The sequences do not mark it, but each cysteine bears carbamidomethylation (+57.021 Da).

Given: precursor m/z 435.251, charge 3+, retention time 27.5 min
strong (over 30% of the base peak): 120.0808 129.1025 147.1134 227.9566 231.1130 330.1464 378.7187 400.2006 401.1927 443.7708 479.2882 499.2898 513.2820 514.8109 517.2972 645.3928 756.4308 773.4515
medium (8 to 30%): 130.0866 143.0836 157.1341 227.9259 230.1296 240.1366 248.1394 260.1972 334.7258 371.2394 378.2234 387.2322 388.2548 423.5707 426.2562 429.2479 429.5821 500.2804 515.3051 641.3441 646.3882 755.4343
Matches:
1. QFAAIQKEQLK (99%)
Formula: C59H98N16O17 | Monoisotopic mass: 1302.7296 Da | Cleavages seen: 9 of 10 | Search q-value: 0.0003
Assignments:
- 147.1134: y1
- 260.1972: y2
- 388.2548: y3
- 517.2972: y4
- 645.3928: y5
- 773.4515: y6
- 387.2322: y6^2
- 443.7708: y7^2
- 479.2882: y8^2
- 514.8109: y9^2
- 129.1025: y1-H2O
- 130.0866: y1-NH3
- 499.2898: y4-H2O
- 755.4343: y6-H2O
- 756.4308: y6-NH3
- 378.2234: y6-H2O^2
- 378.7187: y6-NH3^2
- 330.1464: b3-NH3
- 400.2006: b4-H2O
- 513.2820: b5-H2O
- 641.3441: b6-H2O
- 248.1394: a2
- 429.2479: parent-H2O^3
- 120.0808: immonium F
- 429.5821: parent-H2O^3+i

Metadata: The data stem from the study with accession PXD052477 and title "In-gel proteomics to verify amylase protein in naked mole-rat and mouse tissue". Species listed for the study: Mus musculus and Heterocephalus glaber. Experimental condition: extract: in-gel tryptic digest. Protease: trypsin. The peptide ions were fragmented by HCD; the mass spectrometer was Orbitrap Exploris 480.